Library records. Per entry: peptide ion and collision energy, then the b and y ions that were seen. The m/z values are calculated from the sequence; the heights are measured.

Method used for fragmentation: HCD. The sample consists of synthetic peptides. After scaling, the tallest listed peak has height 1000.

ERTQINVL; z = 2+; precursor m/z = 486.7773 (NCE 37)
132.10 [260] y_1,
231.17 [90] y_2,
258.13 [50] b_4 2+,
286.15 [60] b_2,
387.20 [80] b_3,
421.23 [20] b_7 2+,
515.26 [730] b_4,
628.34 [380] b_5,
742.38 [1000] b_6,
841.45 [60] b_7

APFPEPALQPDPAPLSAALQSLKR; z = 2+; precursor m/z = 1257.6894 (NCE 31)
169.10 [120] b_2,
175.12 [120] y_1,
303.21 [20] y_2,
316.17 [100] b_3,
413.22 [50] b_4,
416.30 [10] y_3,
503.33 [50] y_4,
542.26 [210] b_5,
631.39 [40] y_5,
639.31 [30] b_6,
676.41 [30] y_13 2+,
710.35 [70] b_7,
744.47 [30] y_6,
782.45 [50] y_15 2+,
815.51 [40] y_7,
823.43 [140] b_8,
846.48 [20] y_16 2+,
886.55 [30] y_8,
903.02 [20] y_17 2+,
951.49 [260] b_9,
973.58 [40] y_9,
987.06 [340] y_19 2+,
1048.55 [10] b_10,
1100.11 [340] y_21 2+,
1163.57 [260] b_11,
1173.64 [100] y_22 2+,
1183.72 [170] y_11,
1222.17 [40] y_23 2+,
1254.75 [20] y_12,
1331.66 [30] b_13,
1351.81 [1000] y_13,
1466.83 [40] y_14,
1563.89 [660] y_15,
1691.94 [90] y_16,
1805.03 [50] y_17,
1876.07 [10] y_18,
1973.12 [80] y_19

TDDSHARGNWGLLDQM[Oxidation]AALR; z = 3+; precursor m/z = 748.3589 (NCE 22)
175.12 [100] y_1,
570.74 [200] b_10 2+,
599.26 [400] b_11 2+,
655.80 [1000] b_12 2+,
705.37 [300] y_6,
712.34 [800] b_13 2+,
769.85 [500] b_14 2+,
820.40 [600] y_7,
833.88 [100] b_15 2+,
844.44 [100] y_15 2+,
933.48 [400] y_8,
1103.59 [100] y_10

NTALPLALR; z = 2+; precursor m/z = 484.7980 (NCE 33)
175.12 [80] y_1,
216.10 [430] b_2,
285.19 [100] y_5 2+,
287.14 [150] b_3,
288.20 [20] y_2,
359.24 [40] y_3,
400.22 [10] b_4,
472.32 [30] y_4,
569.38 [1000] y_5,
682.46 [260] y_6,
753.50 [380] y_7,
854.55 [20] y_8

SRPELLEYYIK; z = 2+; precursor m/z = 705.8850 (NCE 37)
147.11 [490] y_1,
244.14 [150] b_2,
260.20 [280] y_2,
341.19 [10] b_3,
348.71 [40] b_6 2+,
413.23 [80] b_7 2+,
423.26 [80] y_3,
470.24 [110] b_4,
494.76 [30] b_8 2+,
583.32 [190] b_5,
584.32 [40] y_9 2+,
586.32 [60] y_4,
696.40 [200] b_6,
715.37 [10] y_5,
825.45 [1000] b_7,
828.45 [10] y_6,
941.53 [10] y_7,
988.51 [560] b_8,
1151.57 [320] b_9,
1167.63 [20] y_9,
1264.66 [30] b_10

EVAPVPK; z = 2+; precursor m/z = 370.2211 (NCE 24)
147.11 [50] y_1,
220.65 [430] y_4 2+,
229.12 [60] b_2,
244.17 [1000] y_2,
256.17 [270] y_5 2+,
343.23 [120] y_3,
440.29 [500] y_4,
511.32 [400] y_5,
610.39 [20] y_6

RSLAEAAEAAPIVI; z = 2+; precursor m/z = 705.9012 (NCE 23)
132.10 [10] y_1,
231.17 [330] y_2,
414.71 [30] b_8 2+,
441.31 [640] y_4,
450.23 [190] b_9 2+,
485.75 [490] b_10 2+,
512.34 [80] y_5,
534.28 [660] b_11 2+,
557.30 [20] b_5,
583.38 [20] y_6,
590.82 [640] b_12 2+,
628.34 [20] b_6,
640.35 [530] b_13 2+,
699.38 [40] b_7,
828.42 [60] b_8,
899.46 [120] b_9,
970.50 [1000] b_10,
1180.63 [330] b_12,
1279.70 [30] b_13

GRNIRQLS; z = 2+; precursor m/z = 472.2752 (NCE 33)
106.05 [308] y_1,
214.13 [269] b_2,
219.13 [179] y_2,
299.18 [1000] b_5 2+,
328.17 [167] b_3,
363.21 [923] b_6 2+,
419.75 [769] b_7 2+,
443.76 [77] y_7 2+,
503.29 [231] y_4,
597.36 [244] b_5,
616.38 [295] y_5,
730.42 [782] y_6

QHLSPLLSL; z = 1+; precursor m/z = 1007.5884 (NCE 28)
266.12 [344] b_2,
379.21 [719] b_3,
466.24 [750] b_4,
542.35 [1000] y_5,
629.39 [417] y_6,
676.38 [271] b_6,
789.46 [677] b_7,
876.49 [177] b_8,
879.53 [177] y_8

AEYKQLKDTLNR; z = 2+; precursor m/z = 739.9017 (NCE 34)
175.12 [658] y_1,
201.09 [304] b_2,
289.16 [114] y_2,
364.15 [101] b_3,
503.29 [747] y_4,
558.33 [392] y_9 2+,
618.32 [481] y_5,
620.30 [291] b_5,
639.86 [557] y_10 2+,
746.42 [722] y_6,
859.50 [734] y_7,
987.56 [1000] y_8,
1115.65 [253] y_9,
1278.72 [139] y_10

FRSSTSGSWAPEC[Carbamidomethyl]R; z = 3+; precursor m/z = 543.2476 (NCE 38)
175.12 [100] y_1,
281.13 [340] y_4 2+,
304.18 [20] b_2,
316.64 [20] y_5 2+,
335.15 [290] y_2,
464.19 [170] y_3,
478.24 [10] b_4,
561.24 [1000] y_4,
579.29 [30] b_5,
632.28 [290] y_5,
666.32 [30] b_6,
723.34 [120] b_7,
810.37 [240] b_8,
818.36 [60] y_6,
996.45 [50] b_9,
1067.49 [20] b_10